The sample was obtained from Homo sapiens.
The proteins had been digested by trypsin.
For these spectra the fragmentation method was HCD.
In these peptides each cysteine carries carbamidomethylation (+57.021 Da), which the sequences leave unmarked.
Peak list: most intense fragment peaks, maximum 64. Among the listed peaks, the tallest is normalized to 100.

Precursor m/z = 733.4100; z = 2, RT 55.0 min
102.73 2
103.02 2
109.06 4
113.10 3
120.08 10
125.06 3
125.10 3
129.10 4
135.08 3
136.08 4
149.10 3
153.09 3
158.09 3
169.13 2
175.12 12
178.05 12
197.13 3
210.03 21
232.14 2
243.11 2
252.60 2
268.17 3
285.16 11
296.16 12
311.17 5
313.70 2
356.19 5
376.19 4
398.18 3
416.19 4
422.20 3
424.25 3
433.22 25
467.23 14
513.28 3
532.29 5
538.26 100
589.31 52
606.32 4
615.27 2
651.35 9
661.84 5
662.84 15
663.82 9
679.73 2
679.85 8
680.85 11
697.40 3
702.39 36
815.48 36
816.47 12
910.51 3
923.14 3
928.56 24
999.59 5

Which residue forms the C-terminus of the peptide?
Arginine, R.

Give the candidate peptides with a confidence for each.
[Gln->pyro-Glu]-QALGNALLLGVGGSGR (confidence 99%)

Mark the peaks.
y1-NH3 (158.09) | y1 (175.12) | y2 (232.14) | internal-GNA (243.11) | a3 (268.17) | internal-LGN (285.16) | b3 (296.16) | internal-ALGN (356.19) | y4 (376.19) | y5-NH3 (416.19) | y5 (433.22) | b5 (467.23) | y6 (532.29) | b6 (538.26) | y7 (589.31) | b7 (651.35) | y8 (702.39) | y9 (815.48) | y10 (928.56) | y11 (999.59)

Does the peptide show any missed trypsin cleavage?
No site was missed.

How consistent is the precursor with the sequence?
The calculated m/z comes out at 733.4097, for an error of +0.4 ppm.

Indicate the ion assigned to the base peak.
m/z 538.26 represents b6, namely the first 6 residues (QALGNA), charge 1+.

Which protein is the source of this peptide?
Dynein axonemal heavy chain 1 (DNAH1, Q9P2D7), residues 2577 to 2592.